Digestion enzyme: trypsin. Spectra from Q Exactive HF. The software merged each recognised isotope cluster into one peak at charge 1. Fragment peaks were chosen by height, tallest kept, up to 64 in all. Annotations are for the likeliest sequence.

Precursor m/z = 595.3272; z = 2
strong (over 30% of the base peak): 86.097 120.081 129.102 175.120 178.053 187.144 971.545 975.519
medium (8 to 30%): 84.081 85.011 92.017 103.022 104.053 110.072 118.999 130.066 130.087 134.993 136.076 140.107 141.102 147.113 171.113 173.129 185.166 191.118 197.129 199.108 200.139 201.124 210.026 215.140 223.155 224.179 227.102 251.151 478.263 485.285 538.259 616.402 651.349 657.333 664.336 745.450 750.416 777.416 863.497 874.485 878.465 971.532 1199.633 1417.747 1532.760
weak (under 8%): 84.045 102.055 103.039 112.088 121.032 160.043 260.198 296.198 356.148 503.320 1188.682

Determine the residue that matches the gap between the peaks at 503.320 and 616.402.
That is a gap of 113.082, so it matches leucine or isoleucine (L/I) (residue mass 113.084).

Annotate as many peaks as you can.
- 147.11: y1
- 503.32: y5
- 616.40: y6
- 745.45: y7
- 874.49: y8
- 971.55: y9
- 129.10: y1-H2O
- 130.09: y1-NH3
- 191.12: a2
- 356.15: internal-PEE
- 84.05: immonium E-H2O
- 84.08: immonium K-NH3
- 86.10: immonium L/I
- 102.06: immonium E
- 120.08: immonium F

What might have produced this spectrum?
FAPEEIVLSGK - 98%

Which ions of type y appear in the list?
y1, y5, y6, y7, y8 and y9.

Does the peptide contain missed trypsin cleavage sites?
There are none.

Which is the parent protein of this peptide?
DNA damage-responsive transcriptional repressor RPH1 (RPH1, P39956, Saccharomyces cerevisiae), residues 695 to 705.